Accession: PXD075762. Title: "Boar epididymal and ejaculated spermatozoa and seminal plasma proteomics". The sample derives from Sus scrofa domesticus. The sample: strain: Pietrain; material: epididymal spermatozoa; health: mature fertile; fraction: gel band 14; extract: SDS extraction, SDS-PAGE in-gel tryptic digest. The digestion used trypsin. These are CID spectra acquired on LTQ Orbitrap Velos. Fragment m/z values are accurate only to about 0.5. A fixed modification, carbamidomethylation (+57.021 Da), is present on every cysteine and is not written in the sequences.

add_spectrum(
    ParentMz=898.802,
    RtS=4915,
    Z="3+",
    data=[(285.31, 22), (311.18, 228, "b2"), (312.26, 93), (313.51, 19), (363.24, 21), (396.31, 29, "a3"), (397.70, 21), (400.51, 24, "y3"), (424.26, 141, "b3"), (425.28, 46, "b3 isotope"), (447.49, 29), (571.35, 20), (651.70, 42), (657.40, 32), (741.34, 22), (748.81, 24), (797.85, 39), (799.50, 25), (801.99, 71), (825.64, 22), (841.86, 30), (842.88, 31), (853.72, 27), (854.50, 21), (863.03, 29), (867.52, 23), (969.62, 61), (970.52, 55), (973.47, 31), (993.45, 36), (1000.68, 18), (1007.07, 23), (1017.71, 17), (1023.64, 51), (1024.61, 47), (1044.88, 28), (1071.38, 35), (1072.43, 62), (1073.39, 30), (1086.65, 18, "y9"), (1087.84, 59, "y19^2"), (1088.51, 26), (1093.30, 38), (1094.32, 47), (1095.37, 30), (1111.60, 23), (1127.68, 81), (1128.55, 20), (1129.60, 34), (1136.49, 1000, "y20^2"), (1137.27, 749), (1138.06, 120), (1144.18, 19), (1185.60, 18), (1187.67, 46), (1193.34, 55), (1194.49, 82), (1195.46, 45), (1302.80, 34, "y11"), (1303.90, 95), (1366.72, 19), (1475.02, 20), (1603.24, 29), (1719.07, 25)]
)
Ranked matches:
1. (ac)-MHIPESLQDLADSEAVQFLKRPK, probability 0.90
Formula: C119H192N32O37S
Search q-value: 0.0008
Observed mass: 2693.384 Da
Order not fixed by the main ion series: M1-H2, E5-D12, S13-E14, A15-K20, R21-K23